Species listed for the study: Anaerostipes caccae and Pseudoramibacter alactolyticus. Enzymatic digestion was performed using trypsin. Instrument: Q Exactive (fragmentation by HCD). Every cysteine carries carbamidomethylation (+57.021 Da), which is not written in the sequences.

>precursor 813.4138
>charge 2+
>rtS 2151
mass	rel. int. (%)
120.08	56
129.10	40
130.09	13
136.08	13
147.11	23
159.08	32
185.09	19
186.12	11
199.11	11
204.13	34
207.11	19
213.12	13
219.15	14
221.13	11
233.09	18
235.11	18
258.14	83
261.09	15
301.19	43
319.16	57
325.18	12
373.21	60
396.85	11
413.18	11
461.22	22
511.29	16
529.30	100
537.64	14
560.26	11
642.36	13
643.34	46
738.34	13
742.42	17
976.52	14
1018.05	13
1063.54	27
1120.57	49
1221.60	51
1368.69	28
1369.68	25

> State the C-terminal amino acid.
K (lysine).

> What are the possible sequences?
  TGVFTGSYAVNPIN(deam)GK (confidence 0.99)

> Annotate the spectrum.
y5 529.30
b3 258.14
y3 319.16
F immonium 120.08
y12 1221.60
y11 1120.57
y6 643.34
y1-18 129.10
y2 204.13
b2 159.08
y13 1368.69
y10 1063.54
y1 147.11
int YA-28 207.11
int YA 235.11
y7 742.42
y9 976.52
Y immonium 136.08
y1-17 130.09
int NPI 325.18
y2-18 186.12

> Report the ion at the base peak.
For m/z 529.30, the assignment is y5: the last 5 residues (PINGK), charge 1+.